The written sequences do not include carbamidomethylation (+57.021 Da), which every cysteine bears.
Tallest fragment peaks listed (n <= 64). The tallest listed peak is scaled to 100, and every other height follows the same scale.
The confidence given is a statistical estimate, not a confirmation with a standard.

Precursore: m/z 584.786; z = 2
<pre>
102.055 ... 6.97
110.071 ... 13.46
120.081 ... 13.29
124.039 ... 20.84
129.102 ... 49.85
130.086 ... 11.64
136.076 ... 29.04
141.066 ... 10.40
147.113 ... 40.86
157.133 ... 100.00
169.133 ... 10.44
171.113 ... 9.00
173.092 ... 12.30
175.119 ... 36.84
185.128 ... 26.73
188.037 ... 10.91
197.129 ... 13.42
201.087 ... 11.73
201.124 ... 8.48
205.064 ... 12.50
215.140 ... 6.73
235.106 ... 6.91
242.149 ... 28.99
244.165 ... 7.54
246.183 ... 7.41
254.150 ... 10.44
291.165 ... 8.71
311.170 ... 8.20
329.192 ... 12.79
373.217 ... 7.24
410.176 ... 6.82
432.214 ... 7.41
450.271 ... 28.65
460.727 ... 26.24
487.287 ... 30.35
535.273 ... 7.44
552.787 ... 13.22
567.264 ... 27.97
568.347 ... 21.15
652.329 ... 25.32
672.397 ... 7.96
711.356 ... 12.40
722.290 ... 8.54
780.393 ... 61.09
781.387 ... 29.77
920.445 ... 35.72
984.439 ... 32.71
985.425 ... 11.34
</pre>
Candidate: ALGM[+15.9949]GASDGFVK
Est. probability: 0.99
Modifications: oxidation on M4
Chemical formula: C50H81N13O17S
Calculated monoisotopic mass: 1167.5594 Da
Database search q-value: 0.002
Order not fixed by the main ion series: A1-L2, G5-A6, S7-D8, G9-F10
Ion assignments:
147.113 y_1 +K
246.183 y_2 +V
450.271 y_4 +GF
652.329 y_6 +SD
780.393 y_8 +GA
984.439 y_10 +GM[+15.9949]
185.128 b_2 +AL
242.149 b_3 +G
129.102 y_1-H2O
130.086 y_1-NH3
920.445 y_10-CH4SO
157.133 a_2
552.787 p-CH4SO++
120.081 imm(F)

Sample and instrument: Proteins were digested with trypsin. MS2 spectra: HCD, acquired on Q Exactive HF.